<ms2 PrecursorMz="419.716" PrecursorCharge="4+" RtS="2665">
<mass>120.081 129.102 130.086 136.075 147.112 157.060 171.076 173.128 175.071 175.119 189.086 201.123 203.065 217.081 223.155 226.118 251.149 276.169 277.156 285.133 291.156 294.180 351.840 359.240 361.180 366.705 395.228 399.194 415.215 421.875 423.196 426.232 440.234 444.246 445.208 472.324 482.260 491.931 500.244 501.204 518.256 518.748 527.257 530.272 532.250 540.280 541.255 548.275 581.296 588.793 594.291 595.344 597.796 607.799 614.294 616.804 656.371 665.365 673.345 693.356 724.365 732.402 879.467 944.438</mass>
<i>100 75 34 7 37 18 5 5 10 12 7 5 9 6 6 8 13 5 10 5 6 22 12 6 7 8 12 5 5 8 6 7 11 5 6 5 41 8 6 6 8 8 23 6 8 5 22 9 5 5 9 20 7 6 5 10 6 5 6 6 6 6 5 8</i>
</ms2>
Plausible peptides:
#1 SDKLHSEFHLSTFK, 99%
Modifications: none
Monoisotopic mass: 1674.8366 Da
From protein: Collagen alpha-6(VI) chain (COL6A6, A6NMZ7)
Position in protein: 72-85
Taxon: Homo sapiens
Precursor neutral mass: 1674.835 Da
Residues the ladder does not order: S6-E7
Peak annotations: 147.112 -> y1, 294.180 -> y2, 395.228 -> y3, 482.260 -> y4, 595.344 -> y5, 732.402 -> y6, 366.705 -> y6++, 879.467 -> y7, 440.234 -> y7++, 548.275 -> y9++, 616.804 -> y10++, 673.345 -> y11++, 491.931 -> y12+++, 530.272 -> y13+++, 203.065 -> b2, 444.246 -> b4, 291.156 -> b5++, 399.194 -> b7++, 944.438 -> b8, 541.255 -> b9++, 597.796 -> b10++, 129.102 -> y1-H2O, 130.086 -> y1-NH3, 276.169 -> y2-H2O, 277.156 -> y2-NH3, 607.799 -> y10-H2O++, 426.232 -> b4-H2O, 532.250 -> b9-H2O++, 588.793 -> b10-H2O++, 175.071 -> a2, 415.215 -> prec-H2O++++, 171.076 -> int(ST-H2O), 173.128 -> int(LS-CO), 189.086 -> int(ST), 201.123 -> int(LS), 217.081 -> int(SE), 223.155 -> int(LH-CO), 251.149 -> int(LH), 285.133 -> int(FH), 501.204 -> int(HSEF), 527.257 -> int(EFHL), 120.081 -> Imm-F

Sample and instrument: Sample origin: Homo sapiens. The sample: material: lung tissue; clinical group: adjacent non-malignant lung tissue; method: nanoLC-MS/MS, Q Exactive Plus, data-dependent, label-free. The method of fragmentation was HCD.